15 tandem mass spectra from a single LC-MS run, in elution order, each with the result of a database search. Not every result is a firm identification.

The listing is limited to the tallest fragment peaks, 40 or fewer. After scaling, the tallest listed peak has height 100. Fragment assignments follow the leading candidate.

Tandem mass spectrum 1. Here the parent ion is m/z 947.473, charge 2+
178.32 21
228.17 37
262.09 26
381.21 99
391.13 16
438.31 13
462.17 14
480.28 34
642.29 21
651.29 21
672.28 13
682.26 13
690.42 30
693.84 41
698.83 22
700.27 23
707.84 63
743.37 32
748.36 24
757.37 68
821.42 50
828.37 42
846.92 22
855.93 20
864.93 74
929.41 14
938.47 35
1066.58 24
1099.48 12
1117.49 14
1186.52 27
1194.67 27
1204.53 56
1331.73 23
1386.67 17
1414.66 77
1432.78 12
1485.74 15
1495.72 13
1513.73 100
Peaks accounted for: 381.21 y3; 480.28 y4; 690.42 y6; 1066.58 y10; 1194.67 y11; 1331.73 y12; 1432.78 y13; 262.09 b2; 391.13 b3; 462.17 b4; 700.27 b6; 828.37 b7; 929.41 b8; 1117.49 b10; 1204.53 b11; 651.29 b12++; 1414.66 b13; 707.84 b13++; 1513.73 b14; 757.37 b14++; 821.42 b15++; 864.93 b16++; 682.26 b6-H2O; 1099.48 b10-H2O; 1186.52 b11-H2O; 642.29 b12-H2O++; 698.83 b13-H2O++; 1495.72 b14-H2O; 748.36 b14-H2O++; 855.93 b16-H2O++; 672.28 a6; 1386.67 a13; 1485.74 a14; 938.47 precursor-H2O++; 228.17 internal VK; 438.31 internal PIVK
Interpretation: TC[Carbamidomethyl]EATHKTSTSPIVKSF (very strong)
PTMs: carbamidomethylation on C2
Explained intensity: 91%
Bonds covered: 14 of 16
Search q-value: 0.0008

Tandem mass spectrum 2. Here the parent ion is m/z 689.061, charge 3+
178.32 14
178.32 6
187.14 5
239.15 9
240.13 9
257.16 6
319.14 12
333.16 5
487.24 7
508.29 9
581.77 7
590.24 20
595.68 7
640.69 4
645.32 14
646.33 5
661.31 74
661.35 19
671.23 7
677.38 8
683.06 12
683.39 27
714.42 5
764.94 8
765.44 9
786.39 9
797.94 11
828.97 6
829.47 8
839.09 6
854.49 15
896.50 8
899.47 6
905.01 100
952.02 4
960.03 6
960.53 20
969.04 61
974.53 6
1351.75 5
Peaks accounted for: 786.39 y6; 899.47 y7; 1351.75 y12; 797.94 y14++; 854.49 y15++; 905.01 y16++; 969.04 y17++; 257.16 b2; 896.50 y16-NH3++; 960.03 y17-H2O++; 960.53 y17-NH3++; 239.15 b2-H2O; 240.13 b2-NH3; 683.06 precursor-H2O+++; 683.39 precursor-NH3+++
Interpretation: KQTISRPKGVALHRPDVY (strong)
PTMs: none
Explained intensity: 53%
Bonds covered: 7 of 17
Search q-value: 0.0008

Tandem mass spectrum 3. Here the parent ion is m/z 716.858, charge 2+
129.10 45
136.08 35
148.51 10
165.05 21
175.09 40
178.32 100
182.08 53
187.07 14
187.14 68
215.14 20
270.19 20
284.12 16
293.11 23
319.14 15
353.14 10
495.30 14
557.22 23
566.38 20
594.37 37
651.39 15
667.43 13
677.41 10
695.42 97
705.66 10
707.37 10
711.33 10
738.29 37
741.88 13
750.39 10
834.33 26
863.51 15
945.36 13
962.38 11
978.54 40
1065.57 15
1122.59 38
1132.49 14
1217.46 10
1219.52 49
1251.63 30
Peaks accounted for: 182.08 y1; 738.29 y7; 270.19 b2; 495.30 b4; 594.37 b5; 695.42 b6; 863.51 b8; 978.54 b9; 1065.57 b10; 1122.59 b11; 1251.63 b12; 293.11 y2-H2O; 677.41 b6-H2O; 566.38 a5; 667.43 a6; 187.07 internal AD; 284.12 internal PAD; 557.22 internal PADSGE; 136.08 imm Y
Interpretation: RIPQVTPADSGEY (very strong)
PTMs: none
Explained intensity: 51%
Bonds covered: 9 of 12
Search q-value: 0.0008

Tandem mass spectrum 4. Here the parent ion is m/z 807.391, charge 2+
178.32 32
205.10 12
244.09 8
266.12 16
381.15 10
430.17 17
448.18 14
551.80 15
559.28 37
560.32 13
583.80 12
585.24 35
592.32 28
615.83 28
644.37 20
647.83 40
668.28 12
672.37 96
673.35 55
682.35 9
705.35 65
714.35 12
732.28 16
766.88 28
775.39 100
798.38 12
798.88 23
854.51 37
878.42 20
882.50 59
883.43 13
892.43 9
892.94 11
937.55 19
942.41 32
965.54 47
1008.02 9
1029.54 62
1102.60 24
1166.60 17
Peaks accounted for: 205.10 y1; 448.18 y3; 585.24 y4; 732.28 y5; 942.41 y7; 559.28 b5; 672.37 b6; 882.50 b8; 1029.54 b9; 1166.60 b10; 583.80 b10++; 647.83 b11++; 705.35 b12++; 430.17 y3-H2O; 668.28 y5-CH4SO; 878.42 y7-CH4SO; 965.54 b9-CH4SO; 1102.60 b10-CH4SO; 644.37 a6; 854.51 a8; 775.39 precursor-CH4SO++; 798.38 precursor-H2O++; 798.88 precursor-NH3++; 244.09 internal QD; 266.12 internal HQ; 381.15 internal HQD
Interpretation: RSVSELPIM[Oxidation]HQDW (very strong)
PTMs: oxidation on M9
Explained intensity: 75%
Bonds covered: 7 of 12
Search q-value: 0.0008

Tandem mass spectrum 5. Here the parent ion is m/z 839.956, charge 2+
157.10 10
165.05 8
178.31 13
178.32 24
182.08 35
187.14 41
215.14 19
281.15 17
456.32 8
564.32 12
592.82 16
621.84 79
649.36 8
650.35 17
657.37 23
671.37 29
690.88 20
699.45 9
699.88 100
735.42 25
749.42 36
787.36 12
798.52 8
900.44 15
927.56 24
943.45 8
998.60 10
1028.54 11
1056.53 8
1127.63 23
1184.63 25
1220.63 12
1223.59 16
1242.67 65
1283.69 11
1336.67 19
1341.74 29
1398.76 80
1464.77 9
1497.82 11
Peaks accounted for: 182.08 y1; 281.15 y2; 1223.59 y11; 1336.67 y12; 1464.77 y13; 215.14 b2; 456.32 b4; 699.45 b6; 798.52 b7; 927.56 b8; 998.60 b9; 1127.63 b10; 564.32 b10++; 1242.67 b11; 621.84 b11++; 1341.74 b12; 671.37 b12++; 1398.76 b13; 699.88 b13++; 1497.82 b14; 749.42 b14++; 690.88 b13-H2O++; 187.14 a2; 157.10 internal VG
Interpretation: TLKISRVEAEDVGVY (very strong)
PTMs: none
Explained intensity: 75%
Bonds covered: 12 of 14
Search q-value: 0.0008

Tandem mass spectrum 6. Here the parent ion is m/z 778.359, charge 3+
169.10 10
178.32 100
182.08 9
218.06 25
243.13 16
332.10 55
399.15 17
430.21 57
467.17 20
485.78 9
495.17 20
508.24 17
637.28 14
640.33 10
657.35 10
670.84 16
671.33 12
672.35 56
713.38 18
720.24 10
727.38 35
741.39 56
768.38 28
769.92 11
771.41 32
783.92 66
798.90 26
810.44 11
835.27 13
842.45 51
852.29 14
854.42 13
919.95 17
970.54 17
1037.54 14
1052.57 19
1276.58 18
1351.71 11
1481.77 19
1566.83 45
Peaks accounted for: 430.21 y4; 672.35 y7; 771.41 y8; 842.45 y9; 970.54 y10; 485.78 y10++; 657.35 y13++; 1481.77 y15; 741.39 y15++; 798.90 y16++; 919.95 y18++; 218.06 b2; 332.10 b3; 495.17 b4; 852.29 b7; 854.42 y17-NH3++; 720.24 b6-NH3; 835.27 b7-NH3; 467.17 a4; 169.10 internal PA; 399.15 internal DPAD; 640.33 internal PADDLK
Interpretation: C[Carbamidomethyl]GNYNQDPADDLKAVGGKPAGW (very strong)
PTMs: carbamidomethylation on C1
Explained intensity: 55%
Bonds covered: 11 of 21
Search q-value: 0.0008

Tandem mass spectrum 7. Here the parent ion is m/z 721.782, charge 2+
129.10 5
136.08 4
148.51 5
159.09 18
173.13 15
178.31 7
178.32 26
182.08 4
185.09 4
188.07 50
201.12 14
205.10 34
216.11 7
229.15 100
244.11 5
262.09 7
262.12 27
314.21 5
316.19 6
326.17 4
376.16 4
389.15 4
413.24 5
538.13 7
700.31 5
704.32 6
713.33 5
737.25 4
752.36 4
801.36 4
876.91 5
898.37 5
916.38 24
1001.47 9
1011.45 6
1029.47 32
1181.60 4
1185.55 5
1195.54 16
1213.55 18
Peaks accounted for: 205.10 y1; 262.12 y2; 376.16 y4; 201.12 b2; 314.21 b3; 244.11 y2-H2O; 173.13 a2; 389.15 internal LC[Carbamidomethyl]D; 538.13 internal C[Carbamidomethyl]DM[Oxidation]D; 159.09 imm W
Interpretation: TVLC[Carbamidomethyl]DM[Oxidation]DTDGGGW (strong)
PTMs: carbamidomethylation on C4 and oxidation on M6
Explained intensity: 26%
Bonds covered: 5 of 12
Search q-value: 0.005

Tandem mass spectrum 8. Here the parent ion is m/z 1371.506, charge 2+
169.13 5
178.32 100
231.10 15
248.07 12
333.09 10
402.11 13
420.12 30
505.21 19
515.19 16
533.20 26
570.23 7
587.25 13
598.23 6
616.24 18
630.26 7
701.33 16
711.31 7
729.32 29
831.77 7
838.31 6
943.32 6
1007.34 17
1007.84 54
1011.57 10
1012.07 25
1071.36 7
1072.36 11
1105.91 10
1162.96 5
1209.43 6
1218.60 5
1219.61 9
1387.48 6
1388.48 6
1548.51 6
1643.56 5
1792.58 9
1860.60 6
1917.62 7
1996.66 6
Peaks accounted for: 943.32 y8; 1072.36 y9; 1209.43 y10; 1007.34 y18++; 248.07 b2; 420.12 b4; 533.20 b5; 630.26 b6; 729.32 b7; 402.11 b4-H2O; 515.19 b5-H2O; 711.31 b7-H2O; 505.21 a5; 701.33 a7; 333.09 internal C[Carbamidomethyl]GD
Interpretation: SC[Carbamidomethyl]GDLPVPGGC[Carbamidomethyl]GSEC[Carbamidomethyl]HEGC[Carbamidomethyl]VC[Carbamidomethyl]DEGF (strong)
PTMs: carbamidomethylation on C2, carbamidomethylation on C11, carbamidomethylation on C15, carbamidomethylation on C19 and carbamidomethylation on C21
Explained intensity: 39%
Bonds covered: 8 of 24
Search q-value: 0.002

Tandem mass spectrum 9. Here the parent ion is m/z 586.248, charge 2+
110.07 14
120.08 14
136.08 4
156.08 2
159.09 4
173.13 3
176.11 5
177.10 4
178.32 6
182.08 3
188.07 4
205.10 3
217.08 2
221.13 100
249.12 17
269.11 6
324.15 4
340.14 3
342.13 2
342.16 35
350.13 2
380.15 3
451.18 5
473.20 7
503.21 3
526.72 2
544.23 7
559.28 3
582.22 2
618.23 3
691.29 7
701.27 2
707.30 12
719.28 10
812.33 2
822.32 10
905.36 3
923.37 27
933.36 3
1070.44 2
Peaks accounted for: 205.10 y1; 342.16 y2; 473.20 y3; 544.23 y4; 707.30 y5; 822.32 y6; 923.37 y7; 1070.44 y8; 249.12 b2; 324.15 y2-H2O; 905.36 y7-H2O; 526.72 y8-H2O++; 812.33 b7-H2O; 221.13 a2; 217.08 internal TD; 269.11 internal MH; 340.14 internal AMH; 350.13 internal DYA; 380.15 internal TDY; 451.18 internal TDYA; 503.21 internal YAMH; 110.07 imm H; 120.08 imm F; 136.08 imm Y; 159.09 imm W
Interpretation: TFTDYAMHW (very strong)
PTMs: none
Explained intensity: 83%
Bonds covered: 8 of 8
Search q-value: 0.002

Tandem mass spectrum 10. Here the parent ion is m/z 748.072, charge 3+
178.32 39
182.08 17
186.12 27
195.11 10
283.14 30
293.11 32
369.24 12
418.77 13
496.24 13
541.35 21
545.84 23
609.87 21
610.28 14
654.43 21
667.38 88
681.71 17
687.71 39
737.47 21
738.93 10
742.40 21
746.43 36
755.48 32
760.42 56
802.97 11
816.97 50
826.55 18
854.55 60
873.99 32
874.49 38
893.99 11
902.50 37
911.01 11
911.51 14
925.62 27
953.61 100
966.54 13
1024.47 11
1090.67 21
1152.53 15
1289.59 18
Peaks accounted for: 182.08 y1; 496.24 y4; 610.28 y5; 1024.47 y8; 1152.53 y9; 1289.59 y10; 541.35 b5; 654.43 b6; 755.48 b7; 854.55 b8; 953.61 b9; 1090.67 b10; 545.84 b10++; 609.87 b11++; 667.38 b12++; 760.42 b13++; 816.97 b14++; 873.99 b15++; 902.50 b16++; 966.54 b17++; 293.11 y2-H2O; 737.47 b7-H2O; 369.24 b7-H2O++; 418.77 b8-H2O++; 893.99 b16-NH3++; 826.55 a8; 925.62 a9; 742.40 precursor-NH3+++; 186.12 internal GK; 874.49 b15++ isotope
Interpretation: RVVSVLTVVHQDWLNGKEY (very strong)
PTMs: none
Explained intensity: 80%
Bonds covered: 14 of 18
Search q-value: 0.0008

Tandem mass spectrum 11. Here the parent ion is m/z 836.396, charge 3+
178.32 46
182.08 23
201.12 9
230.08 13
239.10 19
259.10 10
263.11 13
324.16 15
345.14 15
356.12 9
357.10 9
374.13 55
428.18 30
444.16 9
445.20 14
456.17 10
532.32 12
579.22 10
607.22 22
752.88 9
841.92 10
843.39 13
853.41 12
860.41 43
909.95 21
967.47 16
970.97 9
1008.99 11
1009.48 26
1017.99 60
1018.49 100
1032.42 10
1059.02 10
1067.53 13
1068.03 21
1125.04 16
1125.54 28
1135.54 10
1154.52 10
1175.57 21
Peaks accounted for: 182.08 y1; 239.10 y2; 860.41 y8; 853.41 y15++; 909.95 y16++; 967.47 y17++; 1017.99 y18++; 1067.53 y19++; 1125.04 y20++; 259.10 b3; 374.13 b4; 843.39 y8-NH3; 1008.99 y18-H2O++; 1009.48 y18-NH3++; 1059.02 y19-NH3++; 356.12 b4-H2O; 357.10 b4-NH3; 456.17 b5-NH3; 201.12 internal VT; 230.08 internal ND; 324.16 internal PPE; 1018.49 y18++ isotope; 1068.03 y19++ isotope; 1125.54 y20++ isotope
Interpretation: SGNDVTDISDDRFPKPPEIANGY (strong)
PTMs: none
Explained intensity: 69%
Bonds covered: 9 of 22
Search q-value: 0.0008

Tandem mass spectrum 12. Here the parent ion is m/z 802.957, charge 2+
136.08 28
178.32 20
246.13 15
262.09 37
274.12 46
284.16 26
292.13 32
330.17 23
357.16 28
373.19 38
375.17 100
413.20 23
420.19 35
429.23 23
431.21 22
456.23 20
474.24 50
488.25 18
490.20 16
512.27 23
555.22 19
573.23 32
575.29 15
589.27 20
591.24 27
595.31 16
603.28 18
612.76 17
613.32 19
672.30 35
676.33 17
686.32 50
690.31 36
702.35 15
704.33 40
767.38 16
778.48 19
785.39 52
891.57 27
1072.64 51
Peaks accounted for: 1072.64 y10; 292.13 b2; 420.19 b3; 274.12 b2-H2O; 136.08 imm Y
Interpretation: YQQLPGTAPKLLIY (weak)

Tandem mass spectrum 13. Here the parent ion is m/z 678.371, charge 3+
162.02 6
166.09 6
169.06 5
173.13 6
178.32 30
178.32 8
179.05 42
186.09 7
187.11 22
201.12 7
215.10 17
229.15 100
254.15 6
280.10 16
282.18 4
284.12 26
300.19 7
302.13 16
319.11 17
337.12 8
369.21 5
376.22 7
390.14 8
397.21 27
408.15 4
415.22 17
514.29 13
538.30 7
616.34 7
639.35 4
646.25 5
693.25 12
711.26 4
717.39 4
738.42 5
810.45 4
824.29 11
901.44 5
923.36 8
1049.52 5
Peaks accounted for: 229.15 y2; 376.22 y3; 639.35 y13++; 186.09 b2; 169.06 b2-NH3; 538.30 b6-H2O; 738.42 b8-H2O; 282.18 internal VTV-H2O; 300.19 internal VTV
Interpretation: GQGTLVTVSSASTKGPSVFPL (weak)

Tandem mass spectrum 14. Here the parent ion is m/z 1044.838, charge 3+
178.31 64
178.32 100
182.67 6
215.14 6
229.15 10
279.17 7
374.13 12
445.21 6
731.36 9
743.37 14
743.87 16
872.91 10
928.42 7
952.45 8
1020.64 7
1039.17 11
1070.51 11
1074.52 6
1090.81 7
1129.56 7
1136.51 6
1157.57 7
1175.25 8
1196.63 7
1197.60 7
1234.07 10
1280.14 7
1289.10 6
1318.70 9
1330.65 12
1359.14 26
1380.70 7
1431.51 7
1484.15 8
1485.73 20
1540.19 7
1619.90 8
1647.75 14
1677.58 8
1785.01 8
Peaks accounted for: 279.17 y2; 1485.73 y13; 743.37 y13++; 1280.14 y22++; 1330.65 y23++; 374.13 b4; 1647.75 b15; 872.91 b16++; 1359.14 b25++; 1157.57 y20-NH3++; 1039.17 precursor-NH3+++; 743.87 y13++ isotope
Interpretation: SGNDVTDISDDRFPKPPEIANGYVEHLF (strong)
PTMs: none
Explained intensity: 30%
Bonds covered: 7 of 27
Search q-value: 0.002

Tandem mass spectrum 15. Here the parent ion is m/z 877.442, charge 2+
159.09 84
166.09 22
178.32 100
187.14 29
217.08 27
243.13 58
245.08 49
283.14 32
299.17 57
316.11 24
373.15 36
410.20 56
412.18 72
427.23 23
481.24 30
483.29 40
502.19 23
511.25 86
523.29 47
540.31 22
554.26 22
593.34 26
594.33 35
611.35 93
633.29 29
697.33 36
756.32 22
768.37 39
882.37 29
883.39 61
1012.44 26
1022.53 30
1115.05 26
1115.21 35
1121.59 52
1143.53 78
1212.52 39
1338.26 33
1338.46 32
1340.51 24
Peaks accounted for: 633.29 y5; 1143.53 y10; 299.17 b3; 427.23 b4; 540.31 b5; 611.35 b6; 1022.53 b10; 1121.59 b11; 243.13 y2-H2O; 410.20 b4-NH3; 523.29 b5-NH3; 593.34 b6-H2O; 594.33 b6-NH3; 217.08 internal DE-CO; 245.08 internal DE; 283.14 internal PGQ; 316.11 internal ADE; 373.15 internal WAD; 412.18 internal PGQE; 502.19 internal WADE; 511.25 internal PGQEV; 697.33 internal PGQEVW; 159.09 imm W
Interpretation: QGLQLAPGQEVWADEL (strong)
PTMs: none
Explained intensity: 64%
Bonds covered: 6 of 15
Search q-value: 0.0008

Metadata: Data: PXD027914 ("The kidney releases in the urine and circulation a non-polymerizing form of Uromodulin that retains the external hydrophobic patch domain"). Sample organism: Homo sapiens. The study asks whether a non-polymerizing form of uromodulin that keeps the external hydrophobic patch (THP+EHP) exists in urine and serum. Uromodulin was immunoprecipitated from human urine (after removing polymerizing THP) or from serum and digested with trypsin or chymotrypsin to map its C terminus by LC-MS/MS with different fragmentation modes. Sample details: method: Orbitrap Fusion Lumos, chymotrypsin digest, EThcD. For digestion, chymotrypsin was used. Method used for fragmentation: HCD.